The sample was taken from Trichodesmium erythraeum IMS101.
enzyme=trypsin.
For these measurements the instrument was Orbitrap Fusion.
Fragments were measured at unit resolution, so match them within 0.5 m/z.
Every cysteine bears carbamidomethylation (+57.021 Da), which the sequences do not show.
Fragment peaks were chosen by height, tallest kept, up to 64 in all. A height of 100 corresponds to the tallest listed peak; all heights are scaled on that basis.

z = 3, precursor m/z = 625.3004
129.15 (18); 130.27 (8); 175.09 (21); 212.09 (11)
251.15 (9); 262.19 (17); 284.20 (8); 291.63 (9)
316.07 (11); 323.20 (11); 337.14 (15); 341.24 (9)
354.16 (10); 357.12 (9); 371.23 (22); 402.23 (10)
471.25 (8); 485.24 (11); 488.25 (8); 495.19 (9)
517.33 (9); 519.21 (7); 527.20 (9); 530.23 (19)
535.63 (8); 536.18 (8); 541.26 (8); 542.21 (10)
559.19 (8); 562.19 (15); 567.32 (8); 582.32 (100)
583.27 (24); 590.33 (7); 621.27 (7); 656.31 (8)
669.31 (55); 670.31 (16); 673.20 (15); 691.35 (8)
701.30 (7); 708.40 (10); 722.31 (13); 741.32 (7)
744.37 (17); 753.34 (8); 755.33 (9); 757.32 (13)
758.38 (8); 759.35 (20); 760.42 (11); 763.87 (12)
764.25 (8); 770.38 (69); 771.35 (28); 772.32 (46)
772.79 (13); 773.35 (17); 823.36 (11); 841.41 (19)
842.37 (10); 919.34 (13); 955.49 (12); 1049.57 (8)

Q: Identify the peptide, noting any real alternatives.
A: {"NPEM(ox)QGVFNATSPNPVR": "99%"}

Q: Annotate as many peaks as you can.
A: y5 582.32 | y7 770.38 | y6 669.31 | b7 772.32 | y7 13C 771.35 | y5 13C 583.27 | y3 371.23 | y1 175.09 | y8 841.41 | y6 13C 670.31 | b6 673.20 | b8 919.34 | y9 955.49 | b2 212.09 | y4 485.24 | b3-H2O 323.20 | y3-NH3 354.16 | y8 13C 842.37 | b9 2+ 517.33 | y5 2+ 291.63 | b3 341.24 | b4 488.25 | b4-NH3 471.25 | y7-NH3 753.34 | b6-NH3 656.31

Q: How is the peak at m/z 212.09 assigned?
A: What appears at m/z 212.09 is b2, namely the first 2 residues (NP), charge 1+.

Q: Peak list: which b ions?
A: b2, b3, b4, b6, b7, b8 and b9.

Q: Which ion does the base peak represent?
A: m/z 582.32 is y5: the last 5 residues (PNPVR), charge 1+.

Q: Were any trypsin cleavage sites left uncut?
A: No.